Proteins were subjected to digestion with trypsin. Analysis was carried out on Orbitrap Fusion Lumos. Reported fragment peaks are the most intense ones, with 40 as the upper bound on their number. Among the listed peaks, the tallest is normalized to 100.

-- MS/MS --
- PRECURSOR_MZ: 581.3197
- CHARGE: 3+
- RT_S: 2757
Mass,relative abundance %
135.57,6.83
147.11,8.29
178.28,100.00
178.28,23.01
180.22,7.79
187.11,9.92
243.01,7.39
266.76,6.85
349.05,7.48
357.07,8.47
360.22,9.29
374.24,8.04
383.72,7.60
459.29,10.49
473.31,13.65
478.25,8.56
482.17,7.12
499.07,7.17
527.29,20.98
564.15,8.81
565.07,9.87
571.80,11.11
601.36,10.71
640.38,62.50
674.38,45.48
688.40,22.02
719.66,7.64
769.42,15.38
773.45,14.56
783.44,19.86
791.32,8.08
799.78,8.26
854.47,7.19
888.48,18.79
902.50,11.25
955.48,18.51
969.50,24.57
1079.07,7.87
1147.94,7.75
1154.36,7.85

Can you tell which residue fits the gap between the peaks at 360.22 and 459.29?
The observed gap, 99.07, agrees with the residue mass of valine (V), 99.07.

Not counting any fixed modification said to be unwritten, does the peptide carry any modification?
The answer is no.

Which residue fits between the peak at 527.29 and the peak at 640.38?
Gap of 113.09 observed, consistent with residue mass 113.08 for leucine or isoleucine (L/I).

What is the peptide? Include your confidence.
RIAEGLEAEVSQVNVK 99%

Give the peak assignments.
640.38 [b6+]; 674.38 [y6+]; 969.50 [b9+]; 527.29 [b5+]; 769.42 [b7+]; 773.45 [y7+]; 902.50 [y8+]; 459.29 [y4+]; 360.22 [y3+]; 147.11 [y1+]

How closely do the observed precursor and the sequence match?
The m/z should be 581.3196 in theory, so the error is +0.1 ppm.

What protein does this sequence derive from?
2-C-methyl-D-erythritol 2,4-cyclodiphosphate synthase (ispF, A0A0K6JG39), residues 116 to 131.

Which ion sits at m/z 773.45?
What appears at m/z 773.45 is y7+, namely the last 7 residues (VSQVNVK), charge 1+.

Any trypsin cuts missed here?
1 skipped, after R1.